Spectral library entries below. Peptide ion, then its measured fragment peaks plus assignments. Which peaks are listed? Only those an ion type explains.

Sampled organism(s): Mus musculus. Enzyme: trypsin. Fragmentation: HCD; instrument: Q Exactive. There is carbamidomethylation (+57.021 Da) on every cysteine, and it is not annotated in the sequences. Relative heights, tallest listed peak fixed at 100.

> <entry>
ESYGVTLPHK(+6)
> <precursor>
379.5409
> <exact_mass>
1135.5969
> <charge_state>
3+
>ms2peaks
84.045 20% immonium E-18
86.097 70% immonium L/I
102.055 10% a1
110.072 12% immonium H
135.123 4% y1-18
136.076 100% immonium Y
153.132 9% y1
189.086 3% a2
194.126 4% y3^2+
199.071 7% b2-18
258.145 5% internal GVT
272.181 4% y2-18
290.192 13% y2
362.133 6% b3-18
369.234 8% y3-18
387.244 58% y3
419.155 7% b4-18
500.328 7% y4
601.373 22% y5
757.466 9% y7
Match probability: 0.99